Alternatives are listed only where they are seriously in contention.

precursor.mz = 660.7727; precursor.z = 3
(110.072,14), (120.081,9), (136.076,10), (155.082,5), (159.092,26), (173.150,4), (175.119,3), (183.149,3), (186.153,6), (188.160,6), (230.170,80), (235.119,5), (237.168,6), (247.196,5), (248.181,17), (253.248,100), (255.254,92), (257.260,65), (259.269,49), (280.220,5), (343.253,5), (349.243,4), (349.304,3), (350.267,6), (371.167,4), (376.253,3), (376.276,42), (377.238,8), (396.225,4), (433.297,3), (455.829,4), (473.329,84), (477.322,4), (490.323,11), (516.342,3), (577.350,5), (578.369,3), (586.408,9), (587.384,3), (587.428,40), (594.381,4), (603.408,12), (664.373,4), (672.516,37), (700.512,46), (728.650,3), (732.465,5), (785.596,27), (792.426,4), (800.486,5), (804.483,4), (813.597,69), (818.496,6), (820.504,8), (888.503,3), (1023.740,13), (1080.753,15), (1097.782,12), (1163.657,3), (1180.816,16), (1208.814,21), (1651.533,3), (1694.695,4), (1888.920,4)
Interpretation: [TMT6plex]-K[TMT6plex]IIPLGQWLPK[TMT6plex]
P(correct): 0.99
Modifications: a TMT 6/10/11-plex tag on the N-terminus, a TMT 6/10/11-plex tag on K1 and a TMT 6/10/11-plex tag on K11
Chemical formula: C88[13C]12H165N18[15N]3O19
Precursor error: +2.9 ppm
Explained intensity: 50%
Neutral mass: 1979.296 Da
Fragment ions: 376.276 [y1 +K[TMT6plex]] | 473.329 [y2 +P] | 237.168 [y2^2] | 586.408 [y3 +L] | 587.428 [b1 +[TMT6plex]-K[TMT6plex]] | 700.512 [b2 +I] | 813.597 [b3 +I] | 455.829 [b4^2 +P] | 1023.740 [b5 +L] | 1080.753 [b6 +G] | 1208.814 [b7 +Q] | 672.516 [a2] | 785.596 [a3] | 1180.816 [a7] | 396.225 [PLGQ internal] | 159.092 [immonium W] | 230.170 [tag ion]

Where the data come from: The sample analysed here came from Lathyrus oleraceus subsp. oleraceus. Recorded for this sample: material: seed protein isolate. The digestion used trypsin. The mass spectrometer was Q Exactive.